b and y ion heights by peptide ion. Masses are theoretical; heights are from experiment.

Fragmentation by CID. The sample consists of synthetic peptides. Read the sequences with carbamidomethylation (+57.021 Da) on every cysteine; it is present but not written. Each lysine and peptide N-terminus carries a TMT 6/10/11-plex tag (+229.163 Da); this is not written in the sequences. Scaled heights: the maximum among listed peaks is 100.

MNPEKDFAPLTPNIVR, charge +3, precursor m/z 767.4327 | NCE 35
361.211	6	b1+
475.254	12	b2+
490.798	2	y9++
529.807	10	b5++
564.332	3	y10++
587.321	75	b6++
598.367	9	y5+
660.855	29	b7++
696.373	100	b8++
699.415	9	y6+
701.349	10	b4+
744.900	6	b9++
800.475	18	y12++
801.442	16	b10++
812.499	3	y7+
851.966	20	b11++
864.996	1	y13++
909.552	51	y8+
913.522	29	y14++
957.513	14	b13++
970.544	20	y15++
980.589	13	y9+
1014.055	11	b14++
1063.590	15	b15++
1127.657	37	y10+
1173.634	2	b6+
1242.684	3	y11+
1320.702	1	b7+
1391.739	5	b8+

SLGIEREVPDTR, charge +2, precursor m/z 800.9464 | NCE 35
276.167	38	y2+
488.246	2	y4+
586.307	3	y10++
587.315	5	y5+
642.849	5	y11++
663.367	4	b10++
713.891	2	b11++
716.357	3	y6+
729.434	6	b5+
872.458	3	y7+
1014.578	4	b7+
1113.646	3	b8+
1114.585	2	y9+
1325.726	100	b10+
1426.774	3	b11+

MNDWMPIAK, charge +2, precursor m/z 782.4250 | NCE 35
361.211	5	b1+
376.276	12	y1+
447.313	15	y2+
475.254	5	b2+
560.397	2	y3+
590.281	100	b3+
657.450	65	y4+
776.360	3	b4+
788.490	9	y5+
907.400	38	b5+
974.569	62	y6+
1004.453	2	b6+
1089.596	5	y7+
1117.537	8	b7+
1188.574	7	b8+
1203.639	7	y8+

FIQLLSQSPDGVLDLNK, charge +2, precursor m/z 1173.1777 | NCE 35
376.276	8	y1+
377.239	8	b1+
490.319	15	y2+
600.345	2	y9++
603.403	45	y3+
618.381	31	b3+
643.861	1	y10++
718.430	12	y4+
731.465	38	b4+
751.407	1	y12++
831.514	23	y5+
844.549	52	b5+
928.520	1	y15++
930.582	4	y6+
931.581	21	b6+
987.604	100	y7+
1059.640	24	b7+
1102.631	15	y8+
1146.672	41	b8+
1199.683	44	y9+
1286.715	31	y10+
1358.752	44	b10+
1414.774	1	y11+
1415.773	12	b11+
1501.806	23	y12+
1514.842	5	b12+
1614.890	11	y13+
1627.926	5	b13+
1727.974	9	y14+
1742.953	20	b14+
1856.037	6	y15+
1969.117	2	y16+
1970.080	3	b16+

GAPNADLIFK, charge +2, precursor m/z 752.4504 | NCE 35
287.192	25	b1+
358.229	53	b2+
376.276	41	y1+
455.282	1	b3+
523.344	100	y2+
525.313	1	y7++
569.324	16	b4+
573.840	1	y8++
636.428	31	y3+
640.362	15	b5+
755.389	47	b6+
864.539	18	y5+
868.473	36	b7+
935.576	11	y6+
981.557	41	b8+
1049.619	5	y7+
1128.625	21	b9+
1146.672	85	y8+
1217.709	7	y9+

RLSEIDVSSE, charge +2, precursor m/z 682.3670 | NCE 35
235.092	3	y2+
322.124	2	y3+
386.271	3	b1+
414.761	4	b5++
421.193	1	y4+
472.274	100	b6++
499.355	2	b2+
521.808	14	b7++
536.220	1	y5+
565.324	30	b8++
586.387	5	b3+
608.840	19	b9++
649.304	4	y6+
715.430	6	b4+
828.514	4	b5+
943.541	12	b6+
1042.609	9	b7+
1129.641	4	b8+

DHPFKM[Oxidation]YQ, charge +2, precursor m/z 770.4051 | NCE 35
310.140	1	y2+
345.197	41	b1+
363.692	1	b4++
481.254	2	y5++
482.256	26	b2+
529.781	3	y6++
542.321	16	b5++
579.309	3	b3+
598.310	6	y7++
615.839	8	b6++
697.371	100	b7++
726.377	7	b4+
814.433	4	y4+
961.501	4	y5+
1058.554	23	y6+
1083.635	1	b5+
1195.613	20	y7+
1393.734	1	b7+

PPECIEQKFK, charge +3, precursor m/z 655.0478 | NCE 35
376.276	35	y1+
440.805	7	y3++
504.834	69	y4++
523.344	39	y2+
553.318	26	b3+
569.355	15	y5++
625.897	20	y6++
705.913	41	y7++
713.349	13	b4+
720.900	13	b8++
770.434	13	y8++
794.434	20	b9++
818.960	100	y9++
826.433	20	b5+
880.602	9	y3+
955.476	28	b6+
1008.661	9	y4+
1083.534	4	b7+
1137.703	9	y5+
1636.913	6	y9+